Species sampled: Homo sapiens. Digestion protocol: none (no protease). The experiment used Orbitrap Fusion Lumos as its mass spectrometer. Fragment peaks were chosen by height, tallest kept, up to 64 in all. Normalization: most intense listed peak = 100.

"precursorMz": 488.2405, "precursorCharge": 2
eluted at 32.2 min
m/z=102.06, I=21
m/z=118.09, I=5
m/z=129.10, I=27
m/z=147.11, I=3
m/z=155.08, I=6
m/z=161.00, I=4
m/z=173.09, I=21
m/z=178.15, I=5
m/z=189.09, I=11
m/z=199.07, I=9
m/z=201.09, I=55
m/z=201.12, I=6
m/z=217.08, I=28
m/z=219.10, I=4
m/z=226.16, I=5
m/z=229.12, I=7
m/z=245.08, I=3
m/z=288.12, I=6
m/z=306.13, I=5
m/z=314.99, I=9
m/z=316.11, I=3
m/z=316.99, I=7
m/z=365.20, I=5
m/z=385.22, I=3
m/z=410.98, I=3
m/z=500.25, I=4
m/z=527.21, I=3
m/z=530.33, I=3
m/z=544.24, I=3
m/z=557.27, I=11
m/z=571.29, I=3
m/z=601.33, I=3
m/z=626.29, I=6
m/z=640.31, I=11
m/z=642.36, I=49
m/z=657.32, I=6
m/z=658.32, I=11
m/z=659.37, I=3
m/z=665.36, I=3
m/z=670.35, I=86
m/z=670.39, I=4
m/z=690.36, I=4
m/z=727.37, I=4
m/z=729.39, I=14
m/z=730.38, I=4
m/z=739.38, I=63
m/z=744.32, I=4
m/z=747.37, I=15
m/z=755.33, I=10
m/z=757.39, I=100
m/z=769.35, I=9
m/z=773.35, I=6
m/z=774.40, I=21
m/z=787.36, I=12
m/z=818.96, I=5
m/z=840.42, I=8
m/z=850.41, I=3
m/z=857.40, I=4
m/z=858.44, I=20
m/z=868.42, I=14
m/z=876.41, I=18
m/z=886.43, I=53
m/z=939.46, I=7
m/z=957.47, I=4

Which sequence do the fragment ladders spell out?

Charge 2+ and m/z 488.2405 put the neutral mass of the precursor at 974.466 Da.

y series, read from the C-terminus, starting from water plus a proton (19.018):
y2 219.10: +200.08 = a gap consistent with A + E
y3 306.13: +87.03 = S
y? 747.37: +441.24 = an unresolved gap
y? 876.41: +129.04 = E
What remains between the final y ion and the whole peptide (MH+)? 99.06 = V

b ladder from the N-terminus, baseline proton = 1.007:
b2 229.12: +228.11 = a gap consistent with D + L/I, or E + V, or M + P
b3 385.22: +156.10 = R
b4 500.25: +115.03 = D
b5 557.27: +57.02 = G
b6 670.35: +113.08 = L/I
b7 757.39: +87.04 = S
b8 886.43: +129.04 = E
Remainder from the last b ion to MH+ minus water: 71.03 = A

VERDGLSEA matches; calculated mass 974.467 Da. These steps cannot tell L from I.

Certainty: 0.99
Matched peaks:
mz,ion
102.06,imm E
189.09,internal SE-28
199.07,internal SE-18
201.09,y2-18
201.12,a2
217.08,internal SE
219.10,y2
229.12,b2
288.12,y3-18
306.13,y3
385.22,b3
500.25,b4
557.27,b5
642.36,a6
670.35,b6
729.39,a7
739.38,b7-18
747.37,y7
757.39,b7
858.44,a8
868.42,b8-18
876.41,y8
886.43,b8